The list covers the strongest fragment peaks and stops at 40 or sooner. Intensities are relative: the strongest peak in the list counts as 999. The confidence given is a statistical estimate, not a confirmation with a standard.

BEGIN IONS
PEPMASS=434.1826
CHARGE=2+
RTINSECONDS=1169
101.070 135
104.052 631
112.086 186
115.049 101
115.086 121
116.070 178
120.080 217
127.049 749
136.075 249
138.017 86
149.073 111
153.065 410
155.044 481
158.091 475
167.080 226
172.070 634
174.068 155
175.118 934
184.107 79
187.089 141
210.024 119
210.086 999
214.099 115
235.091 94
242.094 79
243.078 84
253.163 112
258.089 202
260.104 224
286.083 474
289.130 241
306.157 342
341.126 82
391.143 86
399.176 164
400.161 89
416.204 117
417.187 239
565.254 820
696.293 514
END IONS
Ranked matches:
  GNMMQMR [95%]
Modifications: none; Formula: C32H58N12O10S3; Calculated mass: 866.3561 Da; Precursor error: -6.3 ppm; Backbone bonds with an ion: 4 of 6; Protein match: DNA-directed RNA polymerase subunit beta' (rpoC, Q8CJT1); Protein's organism: Streptomyces coelicolor; Residues the ladder does not order: G1-N2, M4-Q5
Identified fragments:
m/z 175.118: y_1
m/z 565.254: y_4
m/z 172.070: b_2
m/z 104.052: immonium M
m/z 696.293: y_5
m/z 155.044: b_2-NH3
m/z 158.091: y_1-NH3
m/z 286.083: b_3-NH3
m/z 306.157: y_2
m/z 289.130: y_2-NH3
m/z 417.187: y_3-NH3
m/z 260.104: MQ internal
m/z 112.086: immonium R-NH3
m/z 101.070: immonium Q
m/z 416.204: y_3-H2O
m/z 391.143: MMQ internal

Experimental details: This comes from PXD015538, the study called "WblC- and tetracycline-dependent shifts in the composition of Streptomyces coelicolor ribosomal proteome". Taxon: Streptomyces coelicolor A3(2). YEME cultures treated with 0.25 µg/ml tetracycline for 2 h; 70S ribosomes purified by sucrose gradient, urea denatured, reduced, alkylated, trypsin digested, C18 cleaned; nanoLC C18 100 min gradient, Q Exactive HCD, label-free quantification in MaxQuant. Conditions of this sample: strain: A3(2); material: 70S ribosome fraction; genotype: wild type; treatment: untreated. Digestion protease: trypsin. How were the spectra acquired? On Q Exactive, using HCD.